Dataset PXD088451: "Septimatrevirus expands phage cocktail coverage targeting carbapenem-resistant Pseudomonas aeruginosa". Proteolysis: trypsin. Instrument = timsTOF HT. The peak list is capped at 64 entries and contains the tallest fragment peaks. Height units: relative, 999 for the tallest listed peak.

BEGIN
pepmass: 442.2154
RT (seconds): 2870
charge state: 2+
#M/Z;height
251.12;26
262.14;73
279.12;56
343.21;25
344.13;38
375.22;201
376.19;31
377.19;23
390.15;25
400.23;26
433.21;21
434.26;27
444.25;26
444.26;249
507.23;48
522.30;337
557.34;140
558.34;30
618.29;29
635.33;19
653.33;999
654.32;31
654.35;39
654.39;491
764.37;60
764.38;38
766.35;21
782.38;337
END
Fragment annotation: 262.14 -> y2, 375.22 -> y3, 522.30 -> y4, 653.33 -> y5, 782.38 -> y6, 635.33 -> y5-H2O, 764.37 -> y6-H2O, 344.13 -> b3-H2O, 433.21 -> prec-H2O^2+, 251.12 -> internal-MF-CO, 279.12 -> internal-MF, 376.19 -> internal-FLD, 507.23 -> internal-MFLD
Proposed peptide: TEMFLDK, very strong, 99%
Modified residues: none
Molecular formula: C39H62N8O13S
Calculated monoisotopic mass: 882.4157 Da
Share of listed intensity explained: 65%
Bonds covered: 5 of 6
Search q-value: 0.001
Observed mass: 882.416 Da
Order taken from the database: D6-K7